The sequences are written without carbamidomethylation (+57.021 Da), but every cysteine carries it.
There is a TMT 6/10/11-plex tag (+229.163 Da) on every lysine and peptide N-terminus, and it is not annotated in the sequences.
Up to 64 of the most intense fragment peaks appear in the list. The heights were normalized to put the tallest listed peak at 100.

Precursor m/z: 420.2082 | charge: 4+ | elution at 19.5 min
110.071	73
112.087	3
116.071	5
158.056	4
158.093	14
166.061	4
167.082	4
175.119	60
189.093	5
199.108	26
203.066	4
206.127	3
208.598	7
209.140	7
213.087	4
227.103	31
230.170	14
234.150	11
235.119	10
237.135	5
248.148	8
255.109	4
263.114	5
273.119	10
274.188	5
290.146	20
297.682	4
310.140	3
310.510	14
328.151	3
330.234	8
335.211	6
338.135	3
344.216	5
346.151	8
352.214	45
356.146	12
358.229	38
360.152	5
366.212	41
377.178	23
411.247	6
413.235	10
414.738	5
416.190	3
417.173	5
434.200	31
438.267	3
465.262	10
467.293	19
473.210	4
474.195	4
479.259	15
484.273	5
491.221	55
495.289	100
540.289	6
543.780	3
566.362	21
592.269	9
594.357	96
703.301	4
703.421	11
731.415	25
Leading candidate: QHVHPEETGGSDR
Conf.: secure, 99%
Molecular formula: C66[13C]4H109N22[15N]O25; Calculated mass: 1676.8070 Da; Error: -1.9 ppm; Explained intensity: 83%; Bond coverage: 12 of 12; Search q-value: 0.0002; Organism: Homo sapiens; Neutral mass: 1676.804 Da
Annotated peaks:
110.071	73 imm(H)
112.087	3 imm(R-NH3)
116.071	5 ?
158.056	4 ?
158.093	14 y1-NH3
166.061	4 ?
167.082	4 ?
175.119	60 y1
189.093	5 y3^2
199.108	26 int. PE-CO
203.066	4 int. SD
206.127	3 ?
208.598	7 y4-H2O^2
209.140	7 int. HV-CO
213.087	4 ?
227.103	31 int. PE
230.170	14 whole tag
234.150	11 ?
235.119	10 int. HP
237.135	5 int. HV
248.148	8 b2^2
255.109	4 ?
263.114	5 ?
273.119	10 y2-NH3
274.188	5 ?
290.146	20 y2
297.682	4 b3^2
310.140	3 ?
310.510	14 ?
328.151	3 ?
330.234	8 a1
335.211	6 ?
338.135	3 int. PEE-H2O
344.216	5 ?
346.151	8 ?
352.214	45 ?
356.146	12 int. PEE
358.229	38 b1
360.152	5 y3-NH3
366.212	41 b4^2
377.178	23 y3
411.247	6 ?
413.235	10 ?
414.738	5 b5^2
416.190	3 y4-H2O
417.173	5 y4-NH3
434.200	31 y4
438.267	3 ?
465.262	10 ?
467.293	19 a2
473.210	4 y5-H2O
474.195	4 y5-NH3
479.259	15 b6^2
484.273	5 ?
491.221	55 y5
495.289	100 b2
540.289	6 ?
543.780	3 b7^2
566.362	21 a3
592.269	9 y6
594.357	96 b3
703.301	4 y7-H2O
703.421	11 a4
731.415	25 b4

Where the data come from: The study covers Homo sapiens and Mus musculus. Sample details: material: patient-derived xenograft tumor; clinical group: ER-positive breast cancer; fraction: 05. Proteins were cut into peptides with trypsin. Measured on LTQ Orbitrap (HCD).